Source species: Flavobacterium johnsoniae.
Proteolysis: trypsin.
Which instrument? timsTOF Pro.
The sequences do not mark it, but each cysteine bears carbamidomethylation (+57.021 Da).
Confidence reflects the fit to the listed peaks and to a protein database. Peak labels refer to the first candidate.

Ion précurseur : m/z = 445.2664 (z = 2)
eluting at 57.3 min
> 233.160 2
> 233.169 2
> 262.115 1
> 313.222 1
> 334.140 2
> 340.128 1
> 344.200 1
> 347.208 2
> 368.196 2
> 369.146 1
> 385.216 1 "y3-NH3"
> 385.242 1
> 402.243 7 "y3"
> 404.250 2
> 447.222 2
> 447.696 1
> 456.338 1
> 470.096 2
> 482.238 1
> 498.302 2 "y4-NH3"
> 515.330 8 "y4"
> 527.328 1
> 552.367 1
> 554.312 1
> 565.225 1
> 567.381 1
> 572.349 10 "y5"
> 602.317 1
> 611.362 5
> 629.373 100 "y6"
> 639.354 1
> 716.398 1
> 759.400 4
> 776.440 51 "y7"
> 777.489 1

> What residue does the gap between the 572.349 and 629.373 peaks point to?
The interval measures 57.024 and matches glycine (G), residue mass 57.021.

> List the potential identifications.
#1 IFGGILNR: near certain, 99%

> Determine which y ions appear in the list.
y3, y4, y5, y6 and y7.

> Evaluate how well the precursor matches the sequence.
The calculated value is m/z 445.2663, and the resulting error is +0.1 ppm.